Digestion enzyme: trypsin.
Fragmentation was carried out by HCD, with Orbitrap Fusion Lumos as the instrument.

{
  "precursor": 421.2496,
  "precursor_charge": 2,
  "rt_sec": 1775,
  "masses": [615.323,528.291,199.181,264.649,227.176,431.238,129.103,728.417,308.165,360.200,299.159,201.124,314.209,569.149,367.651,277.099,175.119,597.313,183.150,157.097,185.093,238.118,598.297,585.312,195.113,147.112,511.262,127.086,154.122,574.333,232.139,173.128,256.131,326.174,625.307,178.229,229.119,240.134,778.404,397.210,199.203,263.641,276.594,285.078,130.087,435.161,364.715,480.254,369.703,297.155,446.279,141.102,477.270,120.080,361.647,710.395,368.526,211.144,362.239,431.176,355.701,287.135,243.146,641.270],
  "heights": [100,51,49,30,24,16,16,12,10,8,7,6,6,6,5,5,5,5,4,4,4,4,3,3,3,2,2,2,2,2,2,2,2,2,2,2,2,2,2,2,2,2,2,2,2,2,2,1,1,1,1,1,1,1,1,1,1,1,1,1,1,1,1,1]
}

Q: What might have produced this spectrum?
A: LLSPAQGR
Estimated confidence: 99%

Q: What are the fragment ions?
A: 157.097 (internal SP-CO), 173.128 (internal LS-CO), 175.119 (y(1)), 185.093 (internal SP), 199.181 (a(2)), 201.124 (internal LS), 227.176 (b(2)), 232.139 (y(2)), 238.118 (internal SPA-H2O), 256.131 (internal SPA), 264.649 (y(5)++), 297.155 (internal PAQ), 299.159 (y(6)-H2O++), 308.165 (y(6)++), 314.209 (b(3)), 355.701 (y(7)-H2O++), 360.200 (y(3)), 431.238 (y(4)), 511.262 (y(5)-NH3), 528.291 (y(5)), 597.313 (y(6)-H2O), 598.297 (y(6)-NH3), 615.323 (y(6)), 710.395 (y(7)-H2O)